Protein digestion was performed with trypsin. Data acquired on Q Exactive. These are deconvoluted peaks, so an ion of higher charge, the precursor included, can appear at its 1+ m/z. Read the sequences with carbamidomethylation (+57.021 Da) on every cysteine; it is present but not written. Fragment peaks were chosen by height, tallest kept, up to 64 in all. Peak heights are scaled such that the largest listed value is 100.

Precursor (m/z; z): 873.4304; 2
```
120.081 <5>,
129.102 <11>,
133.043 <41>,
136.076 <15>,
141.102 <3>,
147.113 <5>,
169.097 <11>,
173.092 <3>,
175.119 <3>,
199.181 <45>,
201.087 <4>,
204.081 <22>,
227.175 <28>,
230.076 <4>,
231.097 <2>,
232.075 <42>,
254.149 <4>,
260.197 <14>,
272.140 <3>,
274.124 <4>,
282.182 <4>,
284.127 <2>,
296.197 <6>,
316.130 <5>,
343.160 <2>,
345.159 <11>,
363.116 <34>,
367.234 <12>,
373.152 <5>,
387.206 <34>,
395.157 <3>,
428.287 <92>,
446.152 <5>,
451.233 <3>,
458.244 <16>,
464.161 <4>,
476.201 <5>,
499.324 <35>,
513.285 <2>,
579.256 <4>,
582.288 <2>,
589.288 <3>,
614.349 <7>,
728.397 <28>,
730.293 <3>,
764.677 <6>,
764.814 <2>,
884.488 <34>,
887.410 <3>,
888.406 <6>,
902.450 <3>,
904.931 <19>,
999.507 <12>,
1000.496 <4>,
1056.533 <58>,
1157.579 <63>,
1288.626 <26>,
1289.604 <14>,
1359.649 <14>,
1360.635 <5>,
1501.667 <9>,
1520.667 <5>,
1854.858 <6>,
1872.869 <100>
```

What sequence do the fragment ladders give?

The precursor at m/z 873.4304 with charge 2+ has a neutral mass of 1744.846 Da.

y ions in order from the C-terminus, measured from water plus a proton (19.018):
y1 147.113: +128.095 = K
y2 260.197: +113.084 = L/I
y4 428.287: +168.090 = perhaps A + P (order unknown)
y5 499.324: +71.037 = A
y6 614.349: +115.025 = D
y7 728.397: +114.048 = N
y ion 884.488: +156.091 = perhaps R, or G + V (order unknown)
y ion 999.507: +115.019 = D
y ion 1056.533: +57.026 = G
y ion 1157.579: +101.046 = T
y ion 1288.626: +131.047 = M
y ion 1359.649: +71.023 = A
Final y -> MH+: 386.20 = a gap (residues unknown)

b ladder, read from the N-terminal end, beginning with a proton (1.007):
b2 227.175: +226.168 = tentatively L/I + L/I
b3 387.206: +160.031 = C(+57.02)
b4 458.244: +71.038 = A
b5 589.288: +131.044 = M

From these steps alone: (226.168 Da)CAMTGD(156.091 Da)NDA(168.090 Da)LK. Read L as L or I.

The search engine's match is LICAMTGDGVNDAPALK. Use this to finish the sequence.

226.168: LI, 226.168 by calculation
156.091: GV, 156.090 by calculation
168.090: PA, 168.090 by calculation
Total: 1744.849 Da calculated, 1744.846 Da from the precursor.

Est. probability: 99%
Marked peaks: y1-H2O = 129.102; imm. C(cam) = 133.043; AP-CO internal = 141.102; y1 = 147.113; AP internal = 169.097; a2 = 199.181; CA-CO internal = 204.081; b2 = 227.175; ND internal = 230.076; CA internal = 232.075; y2 = 260.197; IC internal = 274.124; PAL internal = 282.182; ICA internal = 345.159; CAM internal = 363.116; b3 = 387.206; y4 = 428.287; b4 = 458.244; CAMT internal = 464.161; ICAM internal = 476.201; y5 = 499.324; b5 = 589.288; y6 = 614.349; y7 = 728.397; y9 = 884.488; y10 = 999.507; y11 = 1056.533; y12 = 1157.579; y13 = 1288.626; y14 = 1359.649; y15-H2O = 1501.667